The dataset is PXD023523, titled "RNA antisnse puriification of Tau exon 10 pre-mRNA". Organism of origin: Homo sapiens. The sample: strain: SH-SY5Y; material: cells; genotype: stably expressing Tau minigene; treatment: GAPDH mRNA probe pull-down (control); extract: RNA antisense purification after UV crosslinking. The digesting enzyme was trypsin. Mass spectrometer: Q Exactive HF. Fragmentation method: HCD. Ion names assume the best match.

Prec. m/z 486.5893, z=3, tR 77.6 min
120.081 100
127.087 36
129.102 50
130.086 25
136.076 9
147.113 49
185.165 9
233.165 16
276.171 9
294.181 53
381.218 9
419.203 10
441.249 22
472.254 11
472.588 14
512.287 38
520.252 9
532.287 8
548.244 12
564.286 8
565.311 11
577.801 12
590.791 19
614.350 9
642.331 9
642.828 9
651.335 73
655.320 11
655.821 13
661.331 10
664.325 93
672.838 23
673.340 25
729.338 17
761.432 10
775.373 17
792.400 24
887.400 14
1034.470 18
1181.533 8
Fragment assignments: {"120.08": "imm. F", "664.33": "y11-17^2+", "294.18": "y2", "129.10": "y1-18", "147.11": "y1", "512.29": "y4", "130.09": "y1-17", "673.34": "y11^2+ isotope", "672.84": "y11^2+", "441.25": "y3", "590.79": "y10-17^2+", "775.37": "b7", "233.17": "a2", "548.24": "internal-FRDE", "661.33": "b5", "419.20": "internal-FRD", "276.17": "y2-18", "532.29": "b4"}
Best hit: IFRDEGGK(carb)AFFK 0.90
Modified residues: carbamylation on K8 | Molecular formula: C68H100N18O18 | Error: -0.2 ppm | Matched intensity: 63% | Backbone bonds with an ion: 8 of 11 | Precursor neutral mass: 1456.746 Da | Residues whose order the peaks leave open: F2-D4